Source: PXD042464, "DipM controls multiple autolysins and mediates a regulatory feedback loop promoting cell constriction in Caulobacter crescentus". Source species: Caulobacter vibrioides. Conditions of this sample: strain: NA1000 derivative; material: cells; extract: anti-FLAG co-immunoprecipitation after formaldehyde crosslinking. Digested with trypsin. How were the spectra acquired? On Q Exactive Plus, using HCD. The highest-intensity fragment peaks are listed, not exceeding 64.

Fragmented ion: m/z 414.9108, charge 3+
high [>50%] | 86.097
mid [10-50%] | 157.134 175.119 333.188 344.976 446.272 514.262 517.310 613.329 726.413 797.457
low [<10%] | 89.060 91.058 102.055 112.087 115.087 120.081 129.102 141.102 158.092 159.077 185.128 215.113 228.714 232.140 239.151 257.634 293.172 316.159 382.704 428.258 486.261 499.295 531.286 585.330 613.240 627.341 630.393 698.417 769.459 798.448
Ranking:
1) VREEVLALTGR (confidence 99%)
Mods: none
Formula: C53H95N17O17
Calculated mass: 1241.7092 Da
Precursor error: +1.1 ppm
Intensity explained: 82%
Backbone bonds with an ion: 7 of 10
Source protein: Serine hydroxymethyltransferase (glyA, Q9A8J6)
Protein positions: 414-424
Order not fixed by the main ion series: V1-E4
Assigned peaks: 86.097 imm(L/I) | 102.055 imm(E) | 112.087 imm(R-17) | 120.081 b2-17^2 | 157.134 int(LA-28) | 158.092 y1-17 | 159.077 int(TG) | 175.119 y1 | 185.128 int(LA) | 215.113 y2-17 | 232.140 y2 | 239.151 b2-17 | 257.634 b4^2 | 316.159 y3-17 | 333.188 y3 | 428.258 y4-18 | 446.272 y4 | 499.295 y5-18 | 514.262 b4 | 517.310 y5 | 613.329 b5 | 630.393 y6 | 698.417 a6 | 726.413 b6 | 769.459 a7 | 797.457 b7